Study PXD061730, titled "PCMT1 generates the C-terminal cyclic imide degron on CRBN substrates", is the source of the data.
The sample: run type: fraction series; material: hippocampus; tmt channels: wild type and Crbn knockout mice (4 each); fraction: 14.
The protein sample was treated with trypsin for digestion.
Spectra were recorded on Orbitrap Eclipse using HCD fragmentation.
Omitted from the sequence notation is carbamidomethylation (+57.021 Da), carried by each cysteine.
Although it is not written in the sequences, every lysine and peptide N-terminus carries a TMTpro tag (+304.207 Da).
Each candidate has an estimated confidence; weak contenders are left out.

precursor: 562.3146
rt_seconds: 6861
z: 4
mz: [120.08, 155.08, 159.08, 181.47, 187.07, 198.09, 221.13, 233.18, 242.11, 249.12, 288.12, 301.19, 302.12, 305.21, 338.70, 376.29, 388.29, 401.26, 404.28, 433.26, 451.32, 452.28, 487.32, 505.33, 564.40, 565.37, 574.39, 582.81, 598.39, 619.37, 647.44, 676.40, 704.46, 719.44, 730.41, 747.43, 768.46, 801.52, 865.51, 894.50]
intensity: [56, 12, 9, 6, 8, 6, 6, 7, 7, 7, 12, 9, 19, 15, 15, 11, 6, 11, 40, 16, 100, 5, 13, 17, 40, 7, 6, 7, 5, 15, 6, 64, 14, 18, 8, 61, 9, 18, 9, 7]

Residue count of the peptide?
16 residues.

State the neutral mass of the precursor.
M = (m/z − 1.00728) × 4 = 2245.229 Da.

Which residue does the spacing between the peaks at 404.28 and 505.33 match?
The interval measures 101.05 and matches threonine (T), residue mass 101.05.

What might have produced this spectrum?
1. VTNGAFTGEISPGM(+15.99)IK - confident, 99%

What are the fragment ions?
120.08 -> imm F; 155.08 -> int(PG); 159.08 -> int(TG); 187.07 -> int(GE); 221.13 -> int(FT-CO); 242.11 -> int(SPG); 249.12 -> int(FT); 288.12 -> int(TGE); 302.12 -> int(PGM(+15.99)); 305.21 -> cleaved tag; 376.29 -> a1; 401.26 -> y5-CH4SO 2+; 404.28 -> b1; 433.26 -> y5 2+; 451.32 -> y1; 487.32 -> b2-H2O; 505.33 -> b2; 564.40 -> y2; 619.37 -> b3; 647.44 -> y3-CH4SO; 676.40 -> b4; 704.46 -> y4-CH4SO; 719.44 -> a5; 730.41 -> b5-NH3; 747.43 -> b5; 768.46 -> y4; 801.52 -> y5-CH4SO; 865.51 -> y5; 894.50 -> b6

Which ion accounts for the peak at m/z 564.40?
That's y2 at m/z 564.40, in other words the last 2 residues (IK), charge 1+.

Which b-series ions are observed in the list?
b1, b2, b3, b4, b5 and b6.